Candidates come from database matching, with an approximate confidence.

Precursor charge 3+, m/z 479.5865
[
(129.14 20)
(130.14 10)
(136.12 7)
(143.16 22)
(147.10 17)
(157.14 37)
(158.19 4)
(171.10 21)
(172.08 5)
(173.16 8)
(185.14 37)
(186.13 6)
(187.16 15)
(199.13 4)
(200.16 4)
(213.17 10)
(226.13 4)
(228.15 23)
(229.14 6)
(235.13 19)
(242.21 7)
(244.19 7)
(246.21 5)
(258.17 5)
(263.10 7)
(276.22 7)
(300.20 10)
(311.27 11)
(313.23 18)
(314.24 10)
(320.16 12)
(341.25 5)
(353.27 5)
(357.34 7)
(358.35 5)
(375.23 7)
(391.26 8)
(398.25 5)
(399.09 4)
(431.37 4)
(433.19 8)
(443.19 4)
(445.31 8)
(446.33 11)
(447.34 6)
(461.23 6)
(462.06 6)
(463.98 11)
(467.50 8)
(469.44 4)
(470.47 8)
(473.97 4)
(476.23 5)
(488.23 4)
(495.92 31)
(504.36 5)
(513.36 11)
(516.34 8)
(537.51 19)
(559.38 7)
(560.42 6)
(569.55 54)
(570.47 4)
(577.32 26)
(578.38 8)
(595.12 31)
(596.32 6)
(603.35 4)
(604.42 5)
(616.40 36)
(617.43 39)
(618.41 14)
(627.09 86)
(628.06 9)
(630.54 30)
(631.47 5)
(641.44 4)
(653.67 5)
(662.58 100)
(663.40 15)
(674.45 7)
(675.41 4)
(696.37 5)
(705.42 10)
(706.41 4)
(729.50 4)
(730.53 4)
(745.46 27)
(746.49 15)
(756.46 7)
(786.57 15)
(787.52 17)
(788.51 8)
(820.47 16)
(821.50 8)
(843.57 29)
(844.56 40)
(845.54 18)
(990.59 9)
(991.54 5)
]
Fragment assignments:
147.10: y_1 +K
246.21: y_2 +V
577.32: y_5 +PSM[Oxidation]
705.42: y_6 +K
353.27: y_6++
820.47: y_7 +D
467.50: y_8++ +L
990.59: y_9 +G
495.92: y_9++
569.55: y_10++ +F
627.09: y_11++ +D
662.58: y_12++ +A
185.14: b_2 +LA
300.20: b_3 +D
504.36: b_5 +FG
617.43: b_6 +L
129.14: y_1-H2O
228.15: y_2-H2O
375.23: y_3-H2O
470.47: b_9-H2O++
157.14: a_2
578.38: y_5 iso1
618.41: b_6 iso1
706.41: y_6 iso1
821.50: y_7 iso1
991.54: y_9 iso1
Sequence: LADFGLDKPSM[Oxidation]VK, 0.99
Mods: oxidation on M11
Mass error: -0.3 ppm
Share of listed intensity explained: 44%
Bonds covered: 10 of 12
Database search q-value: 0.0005
From protein: DUF4340 domain-containing protein (Ccel_0298, B8I5A5)
Residues whose order the peaks leave open: P9-M11

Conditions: Sample details: organism: Ruminiclostridium cellulolyticum + Desulfovibrio vulgaris + Methanospirillum hungatei + Methanosaeta concilii; strain: H10 + Hildenborough + JF-1 + GP6; material: cells (quad-culture cell pellet); medium: modified VM medium with 10 g/L cellulose. Proteins were digested with trypsin. Fragmentation by HCD; spectra measured on LTQ Orbitrap Elite. MS2 resolution: low (0.5 m/z tolerance).